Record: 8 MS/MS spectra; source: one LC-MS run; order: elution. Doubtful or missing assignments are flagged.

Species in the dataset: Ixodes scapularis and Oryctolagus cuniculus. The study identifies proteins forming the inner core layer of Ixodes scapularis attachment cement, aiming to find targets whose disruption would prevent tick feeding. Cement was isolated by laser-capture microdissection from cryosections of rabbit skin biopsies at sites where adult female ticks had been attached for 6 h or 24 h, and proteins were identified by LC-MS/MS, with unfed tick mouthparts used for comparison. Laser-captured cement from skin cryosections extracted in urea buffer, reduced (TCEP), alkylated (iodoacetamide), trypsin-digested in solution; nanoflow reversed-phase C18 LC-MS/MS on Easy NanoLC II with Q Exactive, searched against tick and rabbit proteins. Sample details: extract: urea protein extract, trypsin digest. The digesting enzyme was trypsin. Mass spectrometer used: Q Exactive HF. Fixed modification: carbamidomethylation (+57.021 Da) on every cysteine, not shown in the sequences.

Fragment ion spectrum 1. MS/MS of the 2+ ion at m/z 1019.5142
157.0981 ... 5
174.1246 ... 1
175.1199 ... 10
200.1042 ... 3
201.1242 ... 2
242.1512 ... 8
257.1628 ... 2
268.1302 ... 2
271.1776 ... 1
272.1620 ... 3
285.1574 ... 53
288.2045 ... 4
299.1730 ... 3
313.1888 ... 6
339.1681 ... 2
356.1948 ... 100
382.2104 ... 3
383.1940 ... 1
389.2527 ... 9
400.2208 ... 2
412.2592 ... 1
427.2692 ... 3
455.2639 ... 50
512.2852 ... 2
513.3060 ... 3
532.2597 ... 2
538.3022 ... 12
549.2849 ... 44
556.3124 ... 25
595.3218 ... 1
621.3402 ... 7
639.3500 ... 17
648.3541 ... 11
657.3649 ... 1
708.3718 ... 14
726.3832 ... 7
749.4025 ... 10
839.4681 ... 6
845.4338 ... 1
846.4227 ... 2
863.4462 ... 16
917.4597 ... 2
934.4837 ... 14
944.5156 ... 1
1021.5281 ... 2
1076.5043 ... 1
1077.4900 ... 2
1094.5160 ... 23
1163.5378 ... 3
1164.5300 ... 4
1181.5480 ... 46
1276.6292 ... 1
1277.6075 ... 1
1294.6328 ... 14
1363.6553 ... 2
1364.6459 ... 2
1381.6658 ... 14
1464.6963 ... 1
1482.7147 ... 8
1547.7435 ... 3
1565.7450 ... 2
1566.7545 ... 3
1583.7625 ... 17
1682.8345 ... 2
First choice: [Carbamyl]-LQAVTTSLSCANTVCTLR
Confidence: high, 90%
Ion assignments:
175.1199,y1
288.2045,y2
389.2527,y3
549.2849,y4
648.3541,y5
749.4025,y6
863.4462,y7
934.4837,y8
1094.5160,y9
1181.5480,y10
1294.6328,y11
1381.6658,y12
1482.7147,y13
1583.7625,y14
1682.8345,y15
157.0981,b1
285.1574,b2
356.1948,b3
455.2639,b4
556.3124,b5
657.3649,b6
944.5156,b9
271.1776,y2-NH3
532.2597,y4-NH3
845.4338,y7-H2O
846.4227,y7-NH3
917.4597,y8-NH3
1076.5043,y9-H2O
1077.4900,y9-NH3
1163.5378,y10-H2O
1164.5300,y10-NH3
1276.6292,y11-H2O
1277.6075,y11-NH3
1363.6553,y12-H2O
1364.6459,y12-NH3
1464.6963,y13-H2O
1565.7450,y14-H2O
268.1302,b2-NH3
339.1681,b3-NH3
538.3022,b5-H2O
639.3500,b6-H2O
726.3832,b7-H2O
839.4681,b8-H2O
257.1628,a2
427.2692,a4
200.1042,internal QA
201.1242,internal VT
272.1620,internal AVT
299.1730,internal QAV
400.2208,internal QAVT
1566.7545,y14-H2O isotope

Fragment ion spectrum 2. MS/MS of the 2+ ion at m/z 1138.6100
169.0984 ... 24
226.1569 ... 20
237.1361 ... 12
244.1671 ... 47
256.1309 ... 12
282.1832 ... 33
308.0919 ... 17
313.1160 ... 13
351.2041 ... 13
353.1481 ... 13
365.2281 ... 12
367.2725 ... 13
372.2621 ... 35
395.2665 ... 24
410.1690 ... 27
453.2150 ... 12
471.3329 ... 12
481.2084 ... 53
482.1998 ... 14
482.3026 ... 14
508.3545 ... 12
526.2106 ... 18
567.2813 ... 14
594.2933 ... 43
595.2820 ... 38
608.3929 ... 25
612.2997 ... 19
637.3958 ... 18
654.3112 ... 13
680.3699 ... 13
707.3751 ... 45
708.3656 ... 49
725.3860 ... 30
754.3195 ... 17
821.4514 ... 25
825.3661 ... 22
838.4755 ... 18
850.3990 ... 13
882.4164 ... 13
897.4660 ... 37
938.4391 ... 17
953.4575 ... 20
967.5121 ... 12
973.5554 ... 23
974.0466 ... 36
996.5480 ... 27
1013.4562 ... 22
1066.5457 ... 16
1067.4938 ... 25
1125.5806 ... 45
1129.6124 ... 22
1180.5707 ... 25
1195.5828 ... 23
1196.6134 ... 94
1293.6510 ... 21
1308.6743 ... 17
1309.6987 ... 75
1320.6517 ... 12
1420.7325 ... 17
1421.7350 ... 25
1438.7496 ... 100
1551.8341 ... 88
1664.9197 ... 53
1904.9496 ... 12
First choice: ENSPALLLELAEVCEHVKPK
Confidence: moderate, 75%
Other contenders: something unlisted, very low, 25%
Ion assignments:
244.1671,y2
372.2621,y3
471.3329,y4
608.3929,y5
897.4660,y7
996.5480,y8
1125.5806,y9
1196.6134,y10
1309.6987,y11
1438.7496,y12
1551.8341,y13
1664.9197,y14
973.5554,y17++
612.2997,b6
725.3860,b7
838.4755,b8
967.5121,b9
1904.9496,b17
226.1569,y2-H2O
1420.7325,y12-H2O
1421.7350,y12-NH3
313.1160,b3-H2O
410.1690,b4-H2O
481.2084,b5-H2O
482.1998,b5-NH3
594.2933,b6-H2O
595.2820,b6-NH3
707.3751,b7-H2O
708.3656,b7-NH3
821.4514,b8-NH3
1129.6124,p-H2O++
169.0984,internal PA
237.1361,internal HV
256.1309,internal SPA
282.1832,internal PAL
395.2665,internal PALL
508.3545,internal PALLL
526.2106,internal VCEH
637.3958,internal PALLLE

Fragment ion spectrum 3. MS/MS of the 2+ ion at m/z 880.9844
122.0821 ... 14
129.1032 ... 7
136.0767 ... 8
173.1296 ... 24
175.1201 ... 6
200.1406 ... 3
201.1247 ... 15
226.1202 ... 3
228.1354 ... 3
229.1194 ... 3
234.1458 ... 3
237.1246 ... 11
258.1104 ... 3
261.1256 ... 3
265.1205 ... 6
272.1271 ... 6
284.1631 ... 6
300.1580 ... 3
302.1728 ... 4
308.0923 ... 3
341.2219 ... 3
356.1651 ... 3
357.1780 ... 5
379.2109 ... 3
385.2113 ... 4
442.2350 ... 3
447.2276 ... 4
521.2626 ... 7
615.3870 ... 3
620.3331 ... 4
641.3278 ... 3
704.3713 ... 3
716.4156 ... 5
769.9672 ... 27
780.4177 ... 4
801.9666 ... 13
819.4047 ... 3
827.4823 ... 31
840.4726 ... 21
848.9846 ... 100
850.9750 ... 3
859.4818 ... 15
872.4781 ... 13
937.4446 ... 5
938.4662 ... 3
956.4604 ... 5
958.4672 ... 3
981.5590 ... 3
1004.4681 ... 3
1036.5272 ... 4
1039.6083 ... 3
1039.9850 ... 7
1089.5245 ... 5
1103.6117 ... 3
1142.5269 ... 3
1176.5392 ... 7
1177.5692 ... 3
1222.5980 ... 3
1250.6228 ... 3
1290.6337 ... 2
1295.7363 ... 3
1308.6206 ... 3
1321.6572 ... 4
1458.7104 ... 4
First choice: [Carbamyl]-DLLGQAAIRPLTM[Oxidation]FR
Confidence: low, 40%
Other contenders: something unlisted, low, 60%
Ion assignments:
175.1201,y1
780.4177,y6
801.9666,y14++
272.1271,b2
385.2113,b3
442.2350,b4
641.3278,b6
981.5590,b9
716.4156,y6-CH4SO
1103.6117,y9-NH3
769.9672,y14-CH4SO++
848.9846,p-CH4SO++
872.4781,p-NH3++

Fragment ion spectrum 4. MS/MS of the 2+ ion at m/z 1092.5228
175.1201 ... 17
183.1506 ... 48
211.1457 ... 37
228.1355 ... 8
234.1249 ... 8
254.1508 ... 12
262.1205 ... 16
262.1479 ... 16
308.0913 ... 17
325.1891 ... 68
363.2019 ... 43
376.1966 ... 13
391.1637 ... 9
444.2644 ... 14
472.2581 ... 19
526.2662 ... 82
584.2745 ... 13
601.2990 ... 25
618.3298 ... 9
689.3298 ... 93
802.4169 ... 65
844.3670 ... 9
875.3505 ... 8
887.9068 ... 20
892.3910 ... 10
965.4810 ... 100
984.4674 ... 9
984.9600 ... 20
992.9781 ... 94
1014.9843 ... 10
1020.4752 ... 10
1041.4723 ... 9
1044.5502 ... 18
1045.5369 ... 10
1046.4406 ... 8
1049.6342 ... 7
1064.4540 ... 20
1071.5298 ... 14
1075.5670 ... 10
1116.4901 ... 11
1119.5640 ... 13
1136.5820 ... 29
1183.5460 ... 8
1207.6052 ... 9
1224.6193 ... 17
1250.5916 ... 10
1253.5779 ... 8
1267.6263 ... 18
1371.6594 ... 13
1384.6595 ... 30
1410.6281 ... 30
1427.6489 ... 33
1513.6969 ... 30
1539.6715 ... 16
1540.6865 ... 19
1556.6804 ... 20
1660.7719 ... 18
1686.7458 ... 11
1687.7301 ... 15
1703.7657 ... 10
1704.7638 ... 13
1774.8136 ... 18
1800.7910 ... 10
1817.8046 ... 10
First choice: GVPLNFECMK[Carbamyl]YLYYTSR
Confidence: high, 90%
Ion assignments:
175.1201,y1
262.1479,y2
363.2019,y3
526.2662,y4
689.3298,y5
802.4169,y6
965.4810,y7
1136.5820,y8
1267.6263,y9
1427.6489,y10
1556.6804,y11
1703.7657,y12
1817.8046,y13
254.1508,b3
1119.5640,y8-NH3
1250.5916,y9-NH3
1410.6281,y10-NH3
1539.6715,y11-NH3
1686.7458,y12-NH3
1800.7910,y13-NH3
183.1506,internal PL-CO
211.1457,internal PL
228.1355,internal LN
234.1249,internal NF-CO
262.1205,internal NF
325.1891,internal PLN
391.1637,internal NFE
472.2581,internal PLNF
601.2990,internal PLNFE
1540.6865,y11-NH3 isotope
1704.7638,y12 isotope

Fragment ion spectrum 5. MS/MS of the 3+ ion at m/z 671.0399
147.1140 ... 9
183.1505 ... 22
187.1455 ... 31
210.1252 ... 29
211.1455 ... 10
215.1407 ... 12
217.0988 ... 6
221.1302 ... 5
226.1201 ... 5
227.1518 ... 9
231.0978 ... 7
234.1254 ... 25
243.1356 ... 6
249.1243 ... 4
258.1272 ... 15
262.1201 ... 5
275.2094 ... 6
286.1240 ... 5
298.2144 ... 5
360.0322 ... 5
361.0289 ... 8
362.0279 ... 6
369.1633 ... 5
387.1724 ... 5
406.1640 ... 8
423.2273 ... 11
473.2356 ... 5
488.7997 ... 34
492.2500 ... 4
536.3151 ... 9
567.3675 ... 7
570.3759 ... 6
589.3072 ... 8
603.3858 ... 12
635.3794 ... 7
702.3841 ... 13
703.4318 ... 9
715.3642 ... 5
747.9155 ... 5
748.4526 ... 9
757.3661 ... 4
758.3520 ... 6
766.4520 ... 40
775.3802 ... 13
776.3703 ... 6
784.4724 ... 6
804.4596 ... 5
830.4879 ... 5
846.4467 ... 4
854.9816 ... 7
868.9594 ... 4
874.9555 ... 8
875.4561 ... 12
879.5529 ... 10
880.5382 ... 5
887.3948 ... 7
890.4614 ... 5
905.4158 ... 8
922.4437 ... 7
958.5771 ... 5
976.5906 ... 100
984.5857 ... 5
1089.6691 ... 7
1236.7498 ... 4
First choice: [Carbamyl]-KMTLEEFLPIYSQIKK
Confidence: high, 90%
Ion assignments:
147.1140,y1
275.2094,y2
603.3858,y5
766.4520,y6
976.5906,y8
488.7997,y8++
1089.6691,y9
1236.7498,y10
747.9155,y12++
804.4596,y13++
854.9816,y14++
775.3802,b6
922.4437,b7
868.9594,b14++
748.4526,y6-H2O
958.5771,y8-H2O
286.1240,b2-NH3
387.1724,b3-NH3
757.3661,b6-H2O
758.3520,b6-NH3
905.4158,b7-NH3
183.1505,internal LP-CO
187.1455,internal TL-CO
211.1455,internal LP
215.1407,internal TL
243.1356,internal LE
406.1640,internal EEF
492.2500,internal IYSQ
589.3072,internal PIYSQ
702.3841,internal PIYSQI

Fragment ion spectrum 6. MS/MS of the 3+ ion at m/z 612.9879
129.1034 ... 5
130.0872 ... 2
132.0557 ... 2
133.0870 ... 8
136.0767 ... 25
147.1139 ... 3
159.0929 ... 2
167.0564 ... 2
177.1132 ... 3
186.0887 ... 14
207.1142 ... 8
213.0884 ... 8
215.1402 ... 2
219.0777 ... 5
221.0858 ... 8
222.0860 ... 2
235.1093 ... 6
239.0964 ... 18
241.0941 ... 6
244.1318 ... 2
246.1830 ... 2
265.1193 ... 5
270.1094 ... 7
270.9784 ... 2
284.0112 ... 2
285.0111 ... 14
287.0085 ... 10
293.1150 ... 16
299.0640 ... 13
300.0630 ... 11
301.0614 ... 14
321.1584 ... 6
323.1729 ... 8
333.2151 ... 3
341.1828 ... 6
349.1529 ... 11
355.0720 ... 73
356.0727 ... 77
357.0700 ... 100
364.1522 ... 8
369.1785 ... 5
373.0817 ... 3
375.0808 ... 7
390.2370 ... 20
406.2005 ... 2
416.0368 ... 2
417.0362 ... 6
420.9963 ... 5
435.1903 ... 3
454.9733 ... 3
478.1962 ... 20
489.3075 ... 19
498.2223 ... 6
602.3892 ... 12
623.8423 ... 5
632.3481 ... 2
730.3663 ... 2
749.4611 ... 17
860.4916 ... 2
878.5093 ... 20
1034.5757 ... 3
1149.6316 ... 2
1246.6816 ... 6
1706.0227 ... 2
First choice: [Carbamyl]-AAYELPDGVEFLVGSVK
Confidence: high, 85%
Other contenders: something unlisted, very low, 15%
Ion assignments:
147.1139,y1
246.1830,y2
333.2151,y3
390.2370,y4
489.3075,y5
602.3892,y6
749.4611,y7
878.5093,y8
1149.6316,y11
1246.6816,y12
623.8423,y12++
186.0887,b2
349.1529,b3
478.1962,b4
129.1034,y1-H2O
130.0872,y1-NH3
860.4916,y8-H2O
321.1584,a3
244.1318,internal VGS
270.1094,internal PDG
364.1522,internal AYE
369.1785,internal PDGV
406.2005,internal YEL
498.2223,internal PDGVE
136.0767,immonium Y

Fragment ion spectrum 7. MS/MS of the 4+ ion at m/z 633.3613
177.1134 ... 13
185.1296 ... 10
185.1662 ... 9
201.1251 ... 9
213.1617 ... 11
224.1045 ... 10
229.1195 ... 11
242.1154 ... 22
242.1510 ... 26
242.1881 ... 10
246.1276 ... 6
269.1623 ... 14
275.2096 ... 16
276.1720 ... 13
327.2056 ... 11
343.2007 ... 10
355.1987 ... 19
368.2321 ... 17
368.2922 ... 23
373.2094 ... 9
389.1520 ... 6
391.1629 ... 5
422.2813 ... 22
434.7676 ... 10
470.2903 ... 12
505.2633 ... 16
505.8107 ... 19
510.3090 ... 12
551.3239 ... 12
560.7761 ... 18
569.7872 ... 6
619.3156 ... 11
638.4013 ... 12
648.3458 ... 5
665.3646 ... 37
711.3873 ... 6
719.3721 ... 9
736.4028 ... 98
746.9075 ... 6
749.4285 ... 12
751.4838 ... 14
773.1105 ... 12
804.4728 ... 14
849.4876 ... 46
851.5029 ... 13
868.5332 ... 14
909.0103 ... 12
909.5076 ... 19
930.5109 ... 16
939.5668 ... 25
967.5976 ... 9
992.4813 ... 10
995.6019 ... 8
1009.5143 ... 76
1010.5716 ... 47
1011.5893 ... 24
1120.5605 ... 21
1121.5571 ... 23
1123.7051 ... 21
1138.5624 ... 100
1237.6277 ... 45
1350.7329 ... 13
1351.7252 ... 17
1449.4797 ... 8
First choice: AVATSLKPK[Carbamyl]VAALVECIANEFKK
Confidence: moderate, 80%
Other contenders: AVATSLK[Carbamyl]PKVAALVECIANEFKK, very low, 5%
Ion assignments (top candidate):
275.2096,y2
422.2813,y3
551.3239,y4
665.3646,y5
736.4028,y6
849.4876,y7
1009.5143,y8
505.2633,y8++
1138.5624,y9
569.7872,y9++
1237.6277,y10
619.3156,y10++
1350.7329,y11
711.3873,y12++
746.9075,y13++
930.5109,y16++
242.1510,b3
343.2007,b4
939.5668,b9
470.2903,b9++
648.3458,y5-NH3
719.3721,y6-NH3
992.4813,y8-NH3
1120.5605,y9-H2O
1121.5571,y9-NH3
560.7761,y9-H2O++
327.2056,b7-H2O++
638.4013,b13-H2O++
185.1296,internal AL
185.1662,internal LV-CO
201.1251,internal SL
213.1617,internal LV
229.1195,internal VE
242.1881,internal LK
269.1623,internal PK[Carbamyl]
276.1720,internal FK
368.2321,internal PK[Carbamyl]V
373.2094,internal ATSL
389.1520,internal VEC
391.1629,internal NEF
510.3090,internal PK[Carbamyl]VAA
1351.7252,y11 isotope

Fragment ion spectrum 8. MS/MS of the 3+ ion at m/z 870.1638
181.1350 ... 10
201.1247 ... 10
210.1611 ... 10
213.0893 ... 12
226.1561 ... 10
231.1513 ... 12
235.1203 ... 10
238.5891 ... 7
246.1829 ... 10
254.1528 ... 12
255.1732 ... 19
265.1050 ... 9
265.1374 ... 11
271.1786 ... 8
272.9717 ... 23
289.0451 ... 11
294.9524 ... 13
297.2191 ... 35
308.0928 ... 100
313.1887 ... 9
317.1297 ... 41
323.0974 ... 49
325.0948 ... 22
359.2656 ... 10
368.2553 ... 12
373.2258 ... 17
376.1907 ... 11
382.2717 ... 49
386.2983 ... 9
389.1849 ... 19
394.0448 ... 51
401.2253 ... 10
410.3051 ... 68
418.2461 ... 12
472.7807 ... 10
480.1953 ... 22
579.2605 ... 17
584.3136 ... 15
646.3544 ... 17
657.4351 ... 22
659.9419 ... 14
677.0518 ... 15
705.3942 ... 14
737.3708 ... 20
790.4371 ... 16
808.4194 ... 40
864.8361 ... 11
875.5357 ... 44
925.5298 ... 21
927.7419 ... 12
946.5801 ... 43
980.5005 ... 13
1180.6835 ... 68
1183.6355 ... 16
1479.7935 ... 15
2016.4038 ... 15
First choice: K[Carbamyl]VFLDLLSAVANNPHAAFGLQLVK
Confidence: very low, 25%
Other contenders: [Carbamyl]-KVFLDLLSAVANNPHAAFGLQLVK, very low, 15%; something unlisted, low, 60%
Ion assignments (top candidate):
246.1829,y2
359.2656,y3
657.4351,y6
875.5357,y8
946.5801,y9
1180.6835,y11
1479.7935,y14
925.5298,y18++
271.1786,b2
418.2461,b3
646.3544,b5
254.1528,b2-NH3
401.2253,b3-NH3
376.1907,internal FLD